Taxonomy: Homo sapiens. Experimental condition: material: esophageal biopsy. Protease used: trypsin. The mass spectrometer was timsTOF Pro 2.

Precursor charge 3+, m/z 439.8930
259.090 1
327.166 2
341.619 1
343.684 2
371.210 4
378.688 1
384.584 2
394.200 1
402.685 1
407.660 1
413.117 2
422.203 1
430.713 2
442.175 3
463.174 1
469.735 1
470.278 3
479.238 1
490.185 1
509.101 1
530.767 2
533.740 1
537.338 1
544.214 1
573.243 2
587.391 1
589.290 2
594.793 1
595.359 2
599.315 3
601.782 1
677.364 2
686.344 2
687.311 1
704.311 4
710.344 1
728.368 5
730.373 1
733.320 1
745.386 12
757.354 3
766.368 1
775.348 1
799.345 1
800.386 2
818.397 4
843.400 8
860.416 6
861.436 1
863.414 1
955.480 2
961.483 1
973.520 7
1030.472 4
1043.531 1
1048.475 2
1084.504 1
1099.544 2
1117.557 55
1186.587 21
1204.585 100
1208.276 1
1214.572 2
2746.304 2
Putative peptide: LSGSLDEEVGRR
P(correct): 99%
Lower-ranked matches: none found
Formula: C53H92N18O21; Theoretical neutral mass: 1316.6684 Da; Bonds covered: 6 of 11; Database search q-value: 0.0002; Measured neutral mass: 1316.657 Da
Assignments:
259.090 1 EE internal
327.166 2 b(4)-H2O
341.619 1 none
343.684 2 none
371.210 4 y(3)-NH3
378.688 1 none
384.584 2 none
394.200 1 none
402.685 1 none
407.660 1 none
413.117 2 none
422.203 1 y(7)-NH3²⁺
430.713 2 y(7)²⁺
442.175 3 none
463.174 1 none
469.735 1 none
470.278 3 y(4)-NH3
479.238 1 none
490.185 1 none
509.101 1 none
530.767 2 y(9)²⁺
533.740 1 none
537.338 1 none
544.214 1 none
573.243 2 none
587.391 1 none
589.290 2 none
594.793 1 none
595.359 2 none
599.315 3 y(5)-NH3
601.782 1 none
677.364 2 none
686.344 2 none
687.311 1 none
704.311 4 none
710.344 1 none
728.368 5 y(6)-NH3
730.373 1 none
733.320 1 none
745.386 12 y(6)
757.354 3 none
766.368 1 none
775.348 1 none
799.345 1 none
800.386 2 none
818.397 4 none
843.400 8 y(7)-NH3
860.416 6 y(7)
861.436 1 none
863.414 1 none
955.480 2 y(8)-H2O
961.483 1 none
973.520 7 y(8)
1030.472 4 none
1043.531 1 none
1048.475 2 none
1084.504 1 none
1099.544 2 y(10)-H2O
1117.557 55 y(10)
1186.587 21 y(11)-H2O
1204.585 100 y(11)
1208.276 1 none
1214.572 2 none
2746.304 2 none